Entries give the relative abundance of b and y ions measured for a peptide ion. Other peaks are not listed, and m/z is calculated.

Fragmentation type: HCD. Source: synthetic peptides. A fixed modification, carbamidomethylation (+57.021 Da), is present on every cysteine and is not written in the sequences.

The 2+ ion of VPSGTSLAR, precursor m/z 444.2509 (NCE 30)
175.119	3	y1
197.128	6	b2
359.240	1	y3
394.717	100	y8²⁺
446.272	5	y4
547.320	3	y5
604.341	23	y6
691.373	67	y7
788.426	21	y8

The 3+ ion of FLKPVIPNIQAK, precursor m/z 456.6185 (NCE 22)
147.113	2	y1
218.150	1	y2
261.160	4	b2
293.192	3	b5²⁺
335.698	100	y6²⁺
346.208	3	y3
349.734	4	b6²⁺
389.255	1	b3
392.240	2	y7²⁺
459.293	7	y4
554.348	9	y10²⁺
573.336	13	y5
585.376	59	b5
610.890	1	y11²⁺
670.388	99	y6
698.460	32	b6

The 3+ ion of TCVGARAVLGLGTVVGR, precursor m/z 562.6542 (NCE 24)
175.119	2	y1
232.140	4	y2
262.086	33	b2
266.166	2	y5²⁺
294.677	1	y6²⁺
331.209	14	y3
351.219	2	y7²⁺
358.679	5	b7²⁺
361.154	6	b3
379.730	2	y8²⁺
408.213	16	b8²⁺
430.277	11	y4
436.272	4	y9²⁺
464.755	15	b9²⁺
493.266	20	b10²⁺
531.325	17	y5
549.808	16	b11²⁺
578.319	9	b12²⁺
588.346	64	y6
599.375	2	y12²⁺
628.843	6	b13²⁺
634.893	4	y13²⁺
645.314	1	b6
663.404	61	y14²⁺
678.377	3	b14²⁺
701.430	7	y7
712.938	100	y15²⁺
716.351	4	b7
758.452	31	y8
792.954	4	y16²⁺
815.419	15	b8
871.536	11	y9
928.503	8	b9
985.525	16	b10
1098.609	3	b11
1155.630	2	b12

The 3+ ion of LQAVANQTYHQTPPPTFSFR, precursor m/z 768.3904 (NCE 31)
175.119	6	y1
242.150	78	b2
313.187	42	b3
322.187	1	y2
377.698	2	y6²⁺
409.219	4	y3
412.255	4	b4
426.224	11	y7²⁺
474.751	14	y8²⁺
556.288	3	y4
657.336	2	y5
657.833	6	y11²⁺
739.365	2	y12²⁺
754.388	13	y6
789.889	3	y13²⁺
851.441	21	y7
853.918	3	y14²⁺
910.939	10	y15²⁺
946.458	28	y16²⁺
948.494	100	y8
995.992	17	y17²⁺
1031.511	46	y18²⁺
1049.542	28	y9
1095.540	2	y19²⁺
1177.600	17	y10
1314.659	15	y11
1355.670	2	b12
1477.722	5	y12
1578.770	2	y13

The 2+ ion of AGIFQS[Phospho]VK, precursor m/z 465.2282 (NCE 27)
129.066	9	b2
147.113	6	y1
242.150	18	b3
246.181	6	y2
344.657	9	y5²⁺
389.218	2	b4
401.199	10	y6²⁺
413.180	9	y3
429.710	1	y7²⁺
541.238	9	y4
688.307	100	y5
801.391	9	y6
858.412	18	y7

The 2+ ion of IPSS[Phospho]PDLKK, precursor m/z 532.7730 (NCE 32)
147.113	86	y1
211.144	24	b2
275.208	25	y2
300.689	16	y5²⁺
388.292	46	y3
476.231	100	y8²⁺
600.372	23	y5
677.254	22	b6

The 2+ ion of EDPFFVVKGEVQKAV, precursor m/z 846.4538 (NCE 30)
118.086	3	y1
189.123	5	y2
245.077	17	b2
317.218	41	y3
342.130	14	b3
445.277	10	y4
489.198	20	b4
636.266	35	b5
724.419	100	y13²⁺
730.409	26	y7
735.335	42	b6
787.914	39	b14²⁺
834.403	14	b7
858.504	27	y8
957.573	36	y9
1056.641	33	y10
1148.562	10	b10
1203.710	22	y11
1247.631	13	b11
1350.778	7	y12
1375.689	13	b12

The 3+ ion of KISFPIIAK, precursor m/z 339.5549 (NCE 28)
147.113	62	y1
166.121	2	y3²⁺
218.150	86	y2
242.186	12	b2
271.189	18	y5²⁺
287.173	2	b5²⁺
329.218	16	b3
331.234	78	y3
444.318	29	y4
476.287	100	b4
541.371	16	y5
573.340	14	b5
686.424	4	b6

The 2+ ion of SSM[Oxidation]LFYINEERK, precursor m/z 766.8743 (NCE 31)
147.113	1	y1
175.071	3	b2
303.214	10	y2
322.107	40	b3
432.257	10	y3
435.191	23	b4
476.248	3	y7²⁺
549.783	7	y8²⁺
561.299	7	y4
582.259	10	b5
606.325	5	y9²⁺
675.342	41	y5
679.842	8	y10²⁺
723.358	5	y11²⁺
745.323	4	b6
788.426	46	y6
951.489	100	y7
1098.558	74	y8
1211.642	28	y9

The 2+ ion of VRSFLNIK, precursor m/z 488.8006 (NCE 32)
147.113	36	y1
256.177	4	b2
260.197	15	y2
359.206	6	b6²⁺
374.240	4	y3
490.277	14	b4
603.361	31	b5
717.404	100	b6
721.424	8	y6
830.488	20	b7

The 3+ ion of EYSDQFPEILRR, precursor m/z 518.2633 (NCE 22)
293.113	5	b2
343.719	2	y5²⁺
392.245	51	y6²⁺
465.780	62	y7²⁺
529.809	40	y8²⁺
587.322	42	y9²⁺
630.838	100	y10²⁺
712.370	4	y11²⁺